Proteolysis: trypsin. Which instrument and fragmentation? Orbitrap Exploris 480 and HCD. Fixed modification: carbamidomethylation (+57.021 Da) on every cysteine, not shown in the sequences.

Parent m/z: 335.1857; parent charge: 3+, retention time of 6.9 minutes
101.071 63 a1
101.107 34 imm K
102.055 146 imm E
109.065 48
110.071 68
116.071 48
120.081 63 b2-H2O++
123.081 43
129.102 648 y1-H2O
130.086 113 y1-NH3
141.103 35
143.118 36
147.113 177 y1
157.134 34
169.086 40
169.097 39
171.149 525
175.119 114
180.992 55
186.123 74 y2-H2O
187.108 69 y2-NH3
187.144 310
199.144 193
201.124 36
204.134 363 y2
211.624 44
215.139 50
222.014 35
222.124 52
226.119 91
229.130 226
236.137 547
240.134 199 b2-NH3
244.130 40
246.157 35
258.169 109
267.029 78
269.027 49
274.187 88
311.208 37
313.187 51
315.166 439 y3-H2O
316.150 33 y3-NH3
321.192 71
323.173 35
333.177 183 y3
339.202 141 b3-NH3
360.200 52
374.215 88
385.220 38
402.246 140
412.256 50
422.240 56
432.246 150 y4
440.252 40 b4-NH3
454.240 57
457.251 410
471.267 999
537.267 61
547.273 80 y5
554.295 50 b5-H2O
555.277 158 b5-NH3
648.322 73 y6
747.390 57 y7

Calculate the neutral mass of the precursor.
1002.535 Da, calculated as (m/z − 1.00728) × 3.

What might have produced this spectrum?
#1 QKVTDVEGK - 99%

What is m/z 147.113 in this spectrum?
At m/z 147.113: y1, corresponding to the last residue (K), charge 1+.

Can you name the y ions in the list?
y1, y2, y3, y4, y5, y6 and y7.

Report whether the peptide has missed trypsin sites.
The missed-cleavage count is 1, with no cut after K2.